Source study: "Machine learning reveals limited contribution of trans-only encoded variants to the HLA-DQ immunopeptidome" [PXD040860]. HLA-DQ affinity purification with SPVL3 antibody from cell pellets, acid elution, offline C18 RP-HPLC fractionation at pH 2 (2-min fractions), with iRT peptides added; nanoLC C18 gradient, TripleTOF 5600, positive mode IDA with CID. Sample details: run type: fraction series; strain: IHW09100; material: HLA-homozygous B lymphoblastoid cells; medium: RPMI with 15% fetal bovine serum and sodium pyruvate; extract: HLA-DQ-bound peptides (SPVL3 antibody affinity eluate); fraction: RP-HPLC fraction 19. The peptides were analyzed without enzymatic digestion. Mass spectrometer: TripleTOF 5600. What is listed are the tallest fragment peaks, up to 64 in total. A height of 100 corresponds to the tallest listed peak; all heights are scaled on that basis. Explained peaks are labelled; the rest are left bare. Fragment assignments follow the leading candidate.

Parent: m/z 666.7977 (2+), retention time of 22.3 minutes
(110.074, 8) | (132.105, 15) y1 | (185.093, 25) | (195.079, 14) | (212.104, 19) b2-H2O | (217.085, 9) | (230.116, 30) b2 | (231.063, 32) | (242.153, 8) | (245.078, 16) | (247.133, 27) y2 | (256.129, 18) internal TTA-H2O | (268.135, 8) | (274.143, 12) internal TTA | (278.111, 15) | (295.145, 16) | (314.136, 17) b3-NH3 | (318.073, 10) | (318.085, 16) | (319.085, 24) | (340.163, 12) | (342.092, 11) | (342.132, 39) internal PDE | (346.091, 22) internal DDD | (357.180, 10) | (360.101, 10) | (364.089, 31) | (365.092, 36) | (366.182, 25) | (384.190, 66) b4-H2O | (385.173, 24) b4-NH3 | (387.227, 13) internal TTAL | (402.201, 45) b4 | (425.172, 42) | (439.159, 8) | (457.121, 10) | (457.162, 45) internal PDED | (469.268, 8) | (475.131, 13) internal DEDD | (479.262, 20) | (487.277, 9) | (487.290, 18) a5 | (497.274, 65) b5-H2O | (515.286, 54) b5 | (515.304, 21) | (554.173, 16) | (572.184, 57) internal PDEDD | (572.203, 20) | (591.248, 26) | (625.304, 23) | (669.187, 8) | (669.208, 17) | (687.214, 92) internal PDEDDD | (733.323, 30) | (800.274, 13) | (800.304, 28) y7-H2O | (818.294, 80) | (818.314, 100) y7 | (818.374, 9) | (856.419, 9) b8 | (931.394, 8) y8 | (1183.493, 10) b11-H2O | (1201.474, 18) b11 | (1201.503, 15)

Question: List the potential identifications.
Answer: QTTALPDEDDDL
ID confidence: 0.99
Alternatives: none in contention

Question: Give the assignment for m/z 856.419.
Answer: The peak at m/z 856.419 is assigned to b8, which represents the first 8 residues (QTTALPDE), charge 1+.

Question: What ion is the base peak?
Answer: For m/z 818.314, the assignment is y7: the last 7 residues (PDEDDDL), charge 1+.